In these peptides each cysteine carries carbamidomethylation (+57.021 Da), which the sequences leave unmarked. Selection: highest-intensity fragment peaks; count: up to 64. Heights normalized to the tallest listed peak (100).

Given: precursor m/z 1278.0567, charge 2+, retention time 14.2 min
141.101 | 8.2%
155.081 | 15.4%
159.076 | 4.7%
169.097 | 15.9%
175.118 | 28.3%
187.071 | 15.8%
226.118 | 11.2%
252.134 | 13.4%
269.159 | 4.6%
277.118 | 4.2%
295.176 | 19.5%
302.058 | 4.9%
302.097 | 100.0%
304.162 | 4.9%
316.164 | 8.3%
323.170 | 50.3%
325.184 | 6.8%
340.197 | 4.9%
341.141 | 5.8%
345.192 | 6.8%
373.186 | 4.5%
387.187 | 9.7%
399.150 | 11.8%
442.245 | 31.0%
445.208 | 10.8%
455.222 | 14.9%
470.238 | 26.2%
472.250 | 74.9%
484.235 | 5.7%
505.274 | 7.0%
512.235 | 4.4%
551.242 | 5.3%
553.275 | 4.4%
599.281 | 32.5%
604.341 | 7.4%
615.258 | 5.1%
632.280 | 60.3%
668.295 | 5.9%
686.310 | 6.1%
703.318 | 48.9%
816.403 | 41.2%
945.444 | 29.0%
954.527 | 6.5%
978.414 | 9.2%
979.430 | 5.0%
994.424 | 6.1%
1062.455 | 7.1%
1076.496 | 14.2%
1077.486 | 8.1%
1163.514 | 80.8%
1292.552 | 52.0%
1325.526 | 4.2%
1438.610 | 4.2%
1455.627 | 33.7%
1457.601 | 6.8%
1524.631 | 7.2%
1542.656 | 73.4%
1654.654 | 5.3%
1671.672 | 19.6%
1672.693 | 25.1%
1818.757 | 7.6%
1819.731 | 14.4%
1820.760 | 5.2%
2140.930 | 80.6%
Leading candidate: ADDLPGPAFESYESMELACPAER - 99%
Modified residues: only the fixed ones
Matched intensity: 80%
Backbone bonds with an ion: 17 of 22
Neutral mass: 2554.099 Da
Order taken from the database: A1-D2, G6-A8, F9-E10, P20-A21
Annotation: 141.101 internal PA-CO, 155.081 internal PG, 159.076 a2, 169.097 internal PA, 175.118 y1, 187.071 b2, 226.118 internal GPA, 252.134 internal PGP, 277.118 internal FE, 302.097 b3, 304.162 y2, 316.164 internal PAF, 323.170 internal PGPA, 373.186 internal GPAF, 445.208 internal PAFE, 455.222 y4-NH3, 470.238 internal PGPAF, 472.250 y4, 484.235 a5, 512.235 b5, 551.242 b6-H2O, 599.281 internal PGPAFE, 615.258 y5-NH3, 632.280 y5, 703.318 y6, 816.403 y7, 945.444 y8, 1062.455 y19-NH3++, 1076.496 y9, 1163.514 y10, 1292.552 y11, 1438.610 y12-NH3, 1455.627 y12, 1524.631 y13-H2O, 1542.656 y13, 1654.654 y14-NH3, 1818.757 y15, 2140.930 y19

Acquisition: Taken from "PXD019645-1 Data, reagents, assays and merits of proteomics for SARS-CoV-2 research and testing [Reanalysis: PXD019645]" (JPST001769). Proteolytic enzyme: trypsin. Which instrument? Orbitrap Fusion Lumos.